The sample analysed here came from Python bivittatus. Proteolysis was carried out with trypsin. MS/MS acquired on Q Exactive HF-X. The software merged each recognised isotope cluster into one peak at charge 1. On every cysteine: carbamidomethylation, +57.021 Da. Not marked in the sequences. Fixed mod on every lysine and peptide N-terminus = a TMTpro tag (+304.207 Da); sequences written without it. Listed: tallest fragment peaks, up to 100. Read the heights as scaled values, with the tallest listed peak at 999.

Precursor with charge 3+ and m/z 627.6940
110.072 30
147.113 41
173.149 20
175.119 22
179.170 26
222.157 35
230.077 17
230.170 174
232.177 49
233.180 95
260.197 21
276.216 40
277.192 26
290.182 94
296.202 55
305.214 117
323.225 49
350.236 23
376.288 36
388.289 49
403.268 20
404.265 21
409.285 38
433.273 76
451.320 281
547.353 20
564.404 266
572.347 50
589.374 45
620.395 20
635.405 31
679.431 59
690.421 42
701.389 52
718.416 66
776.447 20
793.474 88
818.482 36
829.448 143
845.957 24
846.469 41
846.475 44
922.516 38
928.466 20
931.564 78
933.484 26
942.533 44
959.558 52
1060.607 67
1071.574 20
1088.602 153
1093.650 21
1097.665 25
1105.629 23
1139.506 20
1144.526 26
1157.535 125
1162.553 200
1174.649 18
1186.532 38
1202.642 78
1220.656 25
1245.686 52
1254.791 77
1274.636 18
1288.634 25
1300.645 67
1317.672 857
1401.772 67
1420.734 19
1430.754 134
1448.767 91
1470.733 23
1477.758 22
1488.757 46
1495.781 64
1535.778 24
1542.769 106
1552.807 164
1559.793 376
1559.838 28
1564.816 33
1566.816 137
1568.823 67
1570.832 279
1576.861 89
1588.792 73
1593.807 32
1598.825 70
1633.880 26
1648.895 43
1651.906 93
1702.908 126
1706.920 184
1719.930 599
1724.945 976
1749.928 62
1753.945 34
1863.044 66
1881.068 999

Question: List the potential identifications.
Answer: QREQLENDLK
Assignment confidence: 99%

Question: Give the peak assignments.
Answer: [(1881.07, "precursor"), (1317.67, "b8"), (451.32, "y1"), (564.40, "y2"), (1088.60, "b6"), (829.45, "b4-NH3"), (1430.75, "b9"), (305.21, "intact tag"), (793.47, "y4"), (1202.64, "b7"), (931.56, "a5"), (433.27, "b1"), (1300.65, "b8-NH3"), (1060.61, "a6"), (718.42, "b3"), (679.43, "y3"), (959.56, "b5"), (701.39, "b3-NH3"), (572.35, "b2-NH3"), (589.37, "b2"), (942.53, "b5-NH3"), (846.48, "b4"), (690.42, "a3"), (922.52, "y5"), (818.48, "a4"), (1071.57, "b6-NH3"), (776.45, "y4-NH3"), (1174.65, "a7")]

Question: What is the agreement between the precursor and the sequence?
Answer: m/z (calc) = 627.6944; error = -0.6 ppm.

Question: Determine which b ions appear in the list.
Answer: b1, b2, b3, b4, b5, b6, b7, b8 and b9.

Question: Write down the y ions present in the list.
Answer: y1, y2, y3, y4 and y5.